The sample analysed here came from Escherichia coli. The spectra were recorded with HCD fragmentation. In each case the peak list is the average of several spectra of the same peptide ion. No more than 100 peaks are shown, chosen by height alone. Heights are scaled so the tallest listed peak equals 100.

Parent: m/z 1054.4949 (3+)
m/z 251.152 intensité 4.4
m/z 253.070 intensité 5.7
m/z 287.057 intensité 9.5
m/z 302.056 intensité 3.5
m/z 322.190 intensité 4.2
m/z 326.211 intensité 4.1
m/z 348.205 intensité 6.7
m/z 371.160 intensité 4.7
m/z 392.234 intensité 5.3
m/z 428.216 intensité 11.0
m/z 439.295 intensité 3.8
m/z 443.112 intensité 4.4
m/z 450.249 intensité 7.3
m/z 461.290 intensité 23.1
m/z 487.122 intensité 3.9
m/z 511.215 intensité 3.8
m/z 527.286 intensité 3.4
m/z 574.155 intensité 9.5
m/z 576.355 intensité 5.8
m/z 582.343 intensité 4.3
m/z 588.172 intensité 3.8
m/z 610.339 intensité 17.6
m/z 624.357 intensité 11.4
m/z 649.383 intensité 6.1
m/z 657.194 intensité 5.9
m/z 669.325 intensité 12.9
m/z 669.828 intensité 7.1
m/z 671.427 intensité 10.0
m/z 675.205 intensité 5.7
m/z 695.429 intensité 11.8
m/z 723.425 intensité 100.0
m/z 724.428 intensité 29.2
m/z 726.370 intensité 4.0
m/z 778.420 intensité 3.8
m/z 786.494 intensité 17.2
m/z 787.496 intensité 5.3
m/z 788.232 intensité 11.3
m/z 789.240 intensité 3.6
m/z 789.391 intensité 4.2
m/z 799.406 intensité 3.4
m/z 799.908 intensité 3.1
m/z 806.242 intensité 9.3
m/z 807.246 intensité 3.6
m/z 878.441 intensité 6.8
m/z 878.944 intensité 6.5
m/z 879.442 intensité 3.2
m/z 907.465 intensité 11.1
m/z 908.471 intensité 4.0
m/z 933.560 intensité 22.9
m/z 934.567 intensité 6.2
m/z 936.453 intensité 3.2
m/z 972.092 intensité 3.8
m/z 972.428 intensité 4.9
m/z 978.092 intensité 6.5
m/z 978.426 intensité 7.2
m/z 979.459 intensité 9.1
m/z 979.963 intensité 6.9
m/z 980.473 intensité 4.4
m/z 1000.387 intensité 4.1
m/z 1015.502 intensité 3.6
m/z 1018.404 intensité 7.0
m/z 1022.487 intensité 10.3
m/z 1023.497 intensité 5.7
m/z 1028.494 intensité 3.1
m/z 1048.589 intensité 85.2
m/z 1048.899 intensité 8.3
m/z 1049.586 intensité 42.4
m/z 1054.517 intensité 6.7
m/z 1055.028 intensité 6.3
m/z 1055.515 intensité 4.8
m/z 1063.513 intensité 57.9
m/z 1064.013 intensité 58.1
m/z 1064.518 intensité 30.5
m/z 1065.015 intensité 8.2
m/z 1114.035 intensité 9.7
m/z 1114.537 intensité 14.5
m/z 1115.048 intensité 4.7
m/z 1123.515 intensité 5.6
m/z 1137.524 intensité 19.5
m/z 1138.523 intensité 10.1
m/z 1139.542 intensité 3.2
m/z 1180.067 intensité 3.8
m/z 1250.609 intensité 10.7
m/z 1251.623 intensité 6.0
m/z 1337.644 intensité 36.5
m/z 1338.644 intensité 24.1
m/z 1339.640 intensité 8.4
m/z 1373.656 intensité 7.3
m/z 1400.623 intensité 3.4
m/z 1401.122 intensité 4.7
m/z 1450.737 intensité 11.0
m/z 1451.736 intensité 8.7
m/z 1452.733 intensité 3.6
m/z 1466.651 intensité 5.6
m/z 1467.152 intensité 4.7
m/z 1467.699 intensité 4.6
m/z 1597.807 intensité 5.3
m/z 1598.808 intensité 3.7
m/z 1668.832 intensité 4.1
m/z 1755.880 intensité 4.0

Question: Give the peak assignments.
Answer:
322.190 y2
450.249 y3
649.383 y5
778.420 y6
907.465 y7
1022.487 y8
1137.524 y9
1250.609 y10
1337.644 y11
669.325 y11(2+)
1450.737 y12
1597.807 y13
799.406 y13(2+)
1755.880 y15
878.441 y15(2+)
979.459 y17(2+)
1063.513 y19(2+)
1114.035 y20(2+)
1054.517 precursor(3+)
371.160 int(PASD)
669.828 y11(2+)+i
799.908 y13(2+)+i
878.944 y15(2+)+i
879.442 y15(2+)+2i
908.471 y7+i
979.963 y17(2+)+i
980.473 y17(2+)+2i
1023.497 y8+i
1064.013 y19(2+)+i
1064.518 y19(2+)+2i
1065.015 y19(2+)+3i
1114.537 y20(2+)+i
1115.048 y20(2+)+2i
1138.523 y9+i
1139.542 y9+2i
1251.623 y10+i
1338.644 y11+i
1339.640 y11+2i
1451.736 y12+i
1452.733 y12+2i
1598.808 y13+i

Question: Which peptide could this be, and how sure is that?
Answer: GRLVMSC(+57.02)MTPASDGTFISIDDEEAKQFR
How sure: 99%

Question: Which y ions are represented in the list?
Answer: y2, y3, y5, y6, y7, y8, y9, y10, y11, y12, y13, y15, y17, y19 and y20.